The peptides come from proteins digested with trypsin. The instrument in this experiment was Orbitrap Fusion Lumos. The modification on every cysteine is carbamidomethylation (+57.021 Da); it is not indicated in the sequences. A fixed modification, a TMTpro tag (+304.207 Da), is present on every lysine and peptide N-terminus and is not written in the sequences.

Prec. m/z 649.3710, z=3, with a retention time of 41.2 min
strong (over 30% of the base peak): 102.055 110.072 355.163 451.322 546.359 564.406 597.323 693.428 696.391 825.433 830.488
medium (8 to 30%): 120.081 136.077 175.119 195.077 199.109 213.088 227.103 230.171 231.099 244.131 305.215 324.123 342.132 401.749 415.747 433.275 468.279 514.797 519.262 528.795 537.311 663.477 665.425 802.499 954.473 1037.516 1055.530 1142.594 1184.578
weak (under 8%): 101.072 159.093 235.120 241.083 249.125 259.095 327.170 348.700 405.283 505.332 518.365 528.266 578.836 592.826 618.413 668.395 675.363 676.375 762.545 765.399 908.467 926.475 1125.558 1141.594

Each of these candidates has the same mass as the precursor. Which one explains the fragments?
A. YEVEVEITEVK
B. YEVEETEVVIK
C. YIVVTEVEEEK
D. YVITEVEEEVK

Choose B, YEVEETEVVIK.

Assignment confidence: 99%
Fragment ions: 102.055 -> imm E, 136.077 -> imm Y, 305.215 -> whole tag, 451.322 -> y1, 468.279 -> b1, 564.406 -> y2, 597.323 -> b2, 663.477 -> y3, 668.395 -> a3, 696.391 -> b3, 762.545 -> y4, 825.433 -> b4, 954.473 -> b5, 1037.516 -> b6-H2O, 1055.530 -> b6, 1184.578 -> b7